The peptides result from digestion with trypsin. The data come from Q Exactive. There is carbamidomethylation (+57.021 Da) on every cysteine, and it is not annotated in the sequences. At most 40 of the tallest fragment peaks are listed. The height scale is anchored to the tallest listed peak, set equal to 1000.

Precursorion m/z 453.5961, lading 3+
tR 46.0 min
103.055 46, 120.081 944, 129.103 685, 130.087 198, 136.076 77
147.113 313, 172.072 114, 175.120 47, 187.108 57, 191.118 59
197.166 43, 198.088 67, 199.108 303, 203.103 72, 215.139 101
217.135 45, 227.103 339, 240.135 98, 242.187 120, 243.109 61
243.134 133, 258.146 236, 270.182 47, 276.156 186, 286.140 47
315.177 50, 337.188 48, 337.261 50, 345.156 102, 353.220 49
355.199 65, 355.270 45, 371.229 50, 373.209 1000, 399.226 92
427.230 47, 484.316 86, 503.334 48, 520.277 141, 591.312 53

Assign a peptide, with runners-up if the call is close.
LKIEIGNAFPEK
Est. probability: 99%

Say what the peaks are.
Imm-F = 120.081, y1-H2O = 129.103, y1-NH3 = 130.087, y1 = 147.113, int. GN = 172.072, y3²⁺ = 187.108, int. PE-CO = 199.108, int. IE-CO = 215.139, int. PE = 227.103, b2 = 242.187, int. GNA = 243.109, int. IE = 243.134, y2-H2O = 258.146, y2 = 276.156, b3-H2O = 337.261, int. KIE-H2O = 353.220, y3-H2O = 355.199, b3 = 355.270, int. KIE = 371.229, y3 = 373.209, b4 = 484.316, y4 = 520.277, y5 = 591.312

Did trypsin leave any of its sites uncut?
The count is 1, after K2.